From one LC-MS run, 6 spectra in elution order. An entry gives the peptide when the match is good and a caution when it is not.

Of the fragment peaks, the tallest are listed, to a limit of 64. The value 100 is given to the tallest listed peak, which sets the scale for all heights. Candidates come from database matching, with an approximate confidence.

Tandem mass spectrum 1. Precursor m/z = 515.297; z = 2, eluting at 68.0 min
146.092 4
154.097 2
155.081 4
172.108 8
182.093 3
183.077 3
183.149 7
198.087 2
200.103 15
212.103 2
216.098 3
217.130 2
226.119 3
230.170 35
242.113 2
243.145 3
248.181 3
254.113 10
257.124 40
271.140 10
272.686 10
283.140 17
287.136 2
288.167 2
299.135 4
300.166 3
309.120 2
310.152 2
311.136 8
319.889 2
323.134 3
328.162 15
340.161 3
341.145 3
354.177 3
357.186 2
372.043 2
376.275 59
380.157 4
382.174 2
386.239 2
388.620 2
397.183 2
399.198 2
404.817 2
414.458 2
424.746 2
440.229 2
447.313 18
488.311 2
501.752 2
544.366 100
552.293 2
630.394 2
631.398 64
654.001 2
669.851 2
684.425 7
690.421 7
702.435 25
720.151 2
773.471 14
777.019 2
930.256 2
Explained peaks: 376.275 y1; 447.313 y2; 544.366 y3; 631.398 y4; 702.435 y5; 773.471 y6; 257.124 b3; 328.162 b4; 399.198 b5; 684.425 y5-H2O; 310.152 b4-H2O; 311.136 b4-NH3; 382.174 b5-NH3; 300.166 a4; 172.108 int AQ-CO; 200.103 int AQ; 271.140 int AQA; 230.170 intact tag
Interpretation: GAQAASPAK[TMT6plex]
Estimated confidence: confident
Next best: nothing close
Bond coverage: 6 of 8
Protein: Tyrosine-protein phosphatase non-receptor type 1 (PTPN1, P18031)
Observed mass: 1028.579 Da
Order not fixed by the main ion series: G1-Q3

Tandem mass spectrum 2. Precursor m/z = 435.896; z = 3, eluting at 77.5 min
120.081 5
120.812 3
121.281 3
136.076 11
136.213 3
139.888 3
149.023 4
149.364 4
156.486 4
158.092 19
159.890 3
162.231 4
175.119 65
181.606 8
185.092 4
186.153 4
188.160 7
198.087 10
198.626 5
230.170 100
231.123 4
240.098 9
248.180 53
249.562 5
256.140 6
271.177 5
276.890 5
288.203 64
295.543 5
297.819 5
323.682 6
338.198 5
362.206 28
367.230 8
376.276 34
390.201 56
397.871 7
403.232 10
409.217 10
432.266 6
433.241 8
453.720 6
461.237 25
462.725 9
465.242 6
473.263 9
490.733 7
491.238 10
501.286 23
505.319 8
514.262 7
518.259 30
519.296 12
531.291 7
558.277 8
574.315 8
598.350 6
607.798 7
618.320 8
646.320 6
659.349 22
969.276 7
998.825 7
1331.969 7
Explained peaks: 175.119 y1; 288.203 y2; 403.232 y3; 531.291 y4; 659.349 y5; 390.201 b1; 461.237 b2; 518.259 b3; 646.320 b4; 158.092 y1-NH3; 271.177 y2-NH3; 514.262 y4-NH3; 362.206 a1; 433.241 a2; 618.320 a4; 230.170 intact tag
Interpretation: [TMT6plex]-C[Carbamidomethyl]AGQQQDIR at M+1
Estimated confidence: probable
Next best: nothing close
Bond coverage: 8 of 8
Protein: Properdin (CFP, P27918)
Observed mass: 1304.666 Da (M+1 peak)
Order not fixed by the main ion series: none

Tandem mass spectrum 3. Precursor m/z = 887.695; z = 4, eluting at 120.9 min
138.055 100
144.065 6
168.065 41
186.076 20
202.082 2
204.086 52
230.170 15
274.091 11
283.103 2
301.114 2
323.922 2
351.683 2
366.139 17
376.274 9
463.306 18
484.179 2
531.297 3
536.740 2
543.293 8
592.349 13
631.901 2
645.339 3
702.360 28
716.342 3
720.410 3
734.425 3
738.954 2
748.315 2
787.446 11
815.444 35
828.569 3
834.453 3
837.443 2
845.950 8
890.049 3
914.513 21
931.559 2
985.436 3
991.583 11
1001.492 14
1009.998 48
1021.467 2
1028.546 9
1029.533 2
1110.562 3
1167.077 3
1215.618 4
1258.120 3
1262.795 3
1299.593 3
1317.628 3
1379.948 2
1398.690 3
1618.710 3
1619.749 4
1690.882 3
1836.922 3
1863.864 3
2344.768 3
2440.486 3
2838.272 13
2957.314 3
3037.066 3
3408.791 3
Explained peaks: 376.274 y1; 463.306 y2; 592.349 y3; 720.410 y4; 834.453 y5; 1009.998 y16^2; 1167.077 y19^2; 1317.628 y22^2; 531.297 b3; 645.339 b4; 702.360 b5; 815.444 b6; 914.513 b7; 1029.533 b8; 1001.492 y16-NH3^2; 787.446 a6; 283.103 int ENG-H2O; 301.114 int ENG; 230.170 intact tag
Interpretation: [TMT6plex]-ATENGLVN[Deamidated]GENSIPNGTRSENESLNQESK[TMT6plex]
Estimated confidence: unlikely
Next best: [TMT6plex]-ATENGLVNGENSIPNGTRSENESLNQESK[TMT6plex] at M+1 [unlikely]
Observed mass: 3546.751 Da

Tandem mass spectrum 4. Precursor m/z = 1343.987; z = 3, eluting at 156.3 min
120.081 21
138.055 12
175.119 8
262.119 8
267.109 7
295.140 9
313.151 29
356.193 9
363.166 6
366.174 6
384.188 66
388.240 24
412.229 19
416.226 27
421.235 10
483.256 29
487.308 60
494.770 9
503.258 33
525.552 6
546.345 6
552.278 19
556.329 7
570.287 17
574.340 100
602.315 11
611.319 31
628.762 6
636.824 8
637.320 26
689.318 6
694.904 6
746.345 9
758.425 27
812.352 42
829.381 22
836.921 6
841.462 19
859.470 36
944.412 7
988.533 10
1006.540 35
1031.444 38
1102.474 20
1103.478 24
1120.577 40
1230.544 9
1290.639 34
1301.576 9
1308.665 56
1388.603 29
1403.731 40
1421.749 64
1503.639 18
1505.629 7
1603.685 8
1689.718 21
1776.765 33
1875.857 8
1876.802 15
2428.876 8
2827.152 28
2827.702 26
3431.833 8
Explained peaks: 175.119 y1; 416.226 y4; 503.258 y5; 689.318 y7; 746.345 y8; 388.240 b2; 487.308 b3; 574.340 b4; 758.425 b6; 859.470 b7; 1006.540 b8; 1120.577 b9; 1308.665 b11; 1421.749 b12; 829.381 y9-CH4SO; 944.412 y10-CH4SO; 1031.444 y11-CH4SO; 1102.474 y12-CH4SO; 1301.576 y14-CH4SO; 1388.603 y15-CH4SO; 1503.639 y16-CH4SO; 1776.765 y19-CH4SO; 556.329 b4-H2O; 841.462 b7-H2O; 988.533 b8-H2O; 1403.731 b12-H2O; 546.345 a4; 262.119 int FN; 295.140 int PTN-H2O; 313.151 int PTN; 363.166 int TFN; 384.188 int PTNA; 483.256 int PTNAV; 570.287 int PTNAVS; 120.081 imm. F; 1103.478 y12-CH4SO+i
Interpretation: [TMT6plex]-SAVSPSTFNTSIPTNAVSVVSSVDSAQASDM[Oxidation]GGESPGSR at M+1
Estimated confidence: likely
Next best: [TMT6plex]-SAVSPSTFNTSIP[Oxidation]TNAVSVVSSVDSAQASDMGGESPGSR at M+1 [unlikely]
Protein: Lipopolysaccharide-responsive and beige-like anchor protein (LRBA, P50851)
Observed mass: 4028.939 Da (M+1 peak)

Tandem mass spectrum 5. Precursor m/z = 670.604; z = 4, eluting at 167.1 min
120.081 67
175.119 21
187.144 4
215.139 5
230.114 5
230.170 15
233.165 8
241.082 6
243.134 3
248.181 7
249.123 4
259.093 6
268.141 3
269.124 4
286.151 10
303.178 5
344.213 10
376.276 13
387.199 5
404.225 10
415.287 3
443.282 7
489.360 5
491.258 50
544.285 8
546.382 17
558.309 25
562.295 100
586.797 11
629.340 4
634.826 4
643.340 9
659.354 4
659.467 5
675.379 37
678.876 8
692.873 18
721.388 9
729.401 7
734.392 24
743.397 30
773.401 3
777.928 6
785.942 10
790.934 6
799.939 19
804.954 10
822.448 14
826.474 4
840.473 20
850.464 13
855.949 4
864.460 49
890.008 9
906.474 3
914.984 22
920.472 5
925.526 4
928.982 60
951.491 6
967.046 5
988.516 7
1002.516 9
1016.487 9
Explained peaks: 175.119 y1; 303.178 y2; 404.225 y3; 491.258 y4; 562.295 y5; 675.379 y6; 822.448 y7; 951.491 y8; 344.213 b1; 443.282 b2; 558.309 b3; 659.354 b4; 773.401 b5; 1016.487 b7; 586.797 b8^2; 643.340 b9^2; 692.873 b10^2; 743.397 b11^2; 799.939 b12^2; 864.460 b13^2; 928.982 b14^2; 1002.516 b15^2; 286.151 y2-NH3; 387.199 y3-NH3; 544.285 y5-H2O; 634.826 b9-NH3^2; 734.392 b11-H2O^2; 790.934 b12-H2O^2; 855.949 b13-NH3^2; 920.472 b14-NH3^2; 415.287 a2; 187.144 int TL-CO; 215.139 int TL; 230.114 int TQ; 241.082 int EE-H2O; 243.134 int LE; 259.093 int EE; 120.081 imm. F; 230.170 intact tag
Interpretation: [TMT6plex]-NVDTNQDRLVTLEEFLASTQR at M+1
Estimated confidence: confident
Next best: nothing close
Bond coverage: 19 of 20
Protein: Nucleobindin-1 (NUCB1, Q02818)
Observed mass: 2678.387 Da (M+1 peak)
Order not fixed by the main ion series: Q6-D7

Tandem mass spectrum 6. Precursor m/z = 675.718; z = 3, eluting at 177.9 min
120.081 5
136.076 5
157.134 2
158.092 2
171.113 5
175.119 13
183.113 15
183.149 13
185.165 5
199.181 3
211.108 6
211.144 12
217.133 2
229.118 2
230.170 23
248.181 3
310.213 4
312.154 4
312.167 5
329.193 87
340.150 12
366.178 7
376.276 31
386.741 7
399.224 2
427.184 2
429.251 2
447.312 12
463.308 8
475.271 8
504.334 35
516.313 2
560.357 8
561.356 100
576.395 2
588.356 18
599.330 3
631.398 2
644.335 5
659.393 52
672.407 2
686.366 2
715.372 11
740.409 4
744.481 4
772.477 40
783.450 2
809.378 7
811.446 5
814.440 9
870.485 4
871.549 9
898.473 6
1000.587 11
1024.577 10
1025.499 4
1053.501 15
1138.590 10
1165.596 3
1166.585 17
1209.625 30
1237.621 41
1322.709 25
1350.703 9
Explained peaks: 175.119 y1; 329.193 y3; 644.335 y6; 715.372 y7; 814.440 y8; 1024.577 y10; 475.271 b3; 588.356 b4; 659.393 b5; 772.477 b6; 871.549 b7; 1000.587 b8; 158.092 y1-NH3; 312.167 y3-NH3; 560.357 a4; 631.398 a5; 744.481 a6; 310.213 int PLV; 230.170 intact tag; 561.356 a4+i
Interpretation: [TMT6plex]-SGTLALVEPLVASLDPGR at M+1
Estimated confidence: probable
Next best: nothing close
Bond coverage: 11 of 17
Protein: NAD(+) hydrolase SARM1 (SARM1, Q6SZW1)
Observed mass: 2024.132 Da (M+1 peak)
Order not fixed by the main ion series: S1-T3, P9-L10, S13-D15, P16-G17

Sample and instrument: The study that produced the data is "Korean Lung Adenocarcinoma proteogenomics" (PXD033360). Source organism: Homo sapiens. The sample: material: lung tissue; clinical group: never-smoker lung adenocarcinoma without EGFR or ALK alteration; extract: tryptic peptides, high-pH reversed-phase fraction, global proteome; fraction: 15. The digestion used trypsin. Instrument used: Q Exactive. Fragmentation used: HCD.